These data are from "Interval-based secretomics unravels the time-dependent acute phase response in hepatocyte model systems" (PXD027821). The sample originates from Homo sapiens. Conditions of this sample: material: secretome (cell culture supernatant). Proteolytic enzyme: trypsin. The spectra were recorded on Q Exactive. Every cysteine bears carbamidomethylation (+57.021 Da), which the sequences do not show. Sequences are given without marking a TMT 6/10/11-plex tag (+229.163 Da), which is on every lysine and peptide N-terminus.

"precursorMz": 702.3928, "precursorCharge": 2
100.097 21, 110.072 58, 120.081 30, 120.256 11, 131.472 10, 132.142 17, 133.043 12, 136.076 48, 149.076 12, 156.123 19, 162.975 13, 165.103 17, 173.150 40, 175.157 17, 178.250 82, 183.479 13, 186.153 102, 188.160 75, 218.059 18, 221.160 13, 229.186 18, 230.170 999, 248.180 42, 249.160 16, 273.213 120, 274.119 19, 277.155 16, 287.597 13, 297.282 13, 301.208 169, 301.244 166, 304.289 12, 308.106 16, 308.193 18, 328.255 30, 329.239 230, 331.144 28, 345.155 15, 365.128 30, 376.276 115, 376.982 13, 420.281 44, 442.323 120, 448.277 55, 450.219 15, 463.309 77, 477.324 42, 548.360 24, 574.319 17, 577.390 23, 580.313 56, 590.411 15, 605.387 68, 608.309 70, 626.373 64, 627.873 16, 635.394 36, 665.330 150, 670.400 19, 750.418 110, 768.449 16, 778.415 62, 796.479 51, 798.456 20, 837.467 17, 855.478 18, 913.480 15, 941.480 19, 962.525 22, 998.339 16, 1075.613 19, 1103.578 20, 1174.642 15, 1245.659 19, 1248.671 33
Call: AFCGIYSK [99%]
Modified residues: only the fixed ones | Theoretical neutral mass: 1402.7685 Da | Precursor error: +1.8 ppm | Explained intensity: 57% | Backbone bonds with an ion: 7 of 7 | Source protein: DDB1- and CUL4-associated factor 11 (DCAF11, Q8TEB1) | Residues: 175-182 | Measured neutral mass: 1402.771 Da
Ion assignments:
- 120.081: imm. F
- 133.043: imm. C(cam)
- 136.076: imm. Y
- 230.170: tag ion
- 273.213: a(1)
- 301.208: b(1)
- 331.144: int CGI
- 365.128: int FCG
- 376.276: y(1)
- 420.281: a(2)
- 448.277: b(2)
- 463.309: y(2)
- 580.313: a(3)
- 608.309: b(3)
- 626.373: y(3)
- 665.330: b(4)
- 750.418: a(5)
- 778.415: b(5)
- 796.479: y(5)
- 913.480: a(6)
- 941.480: b(6)
- 1103.578: y(7)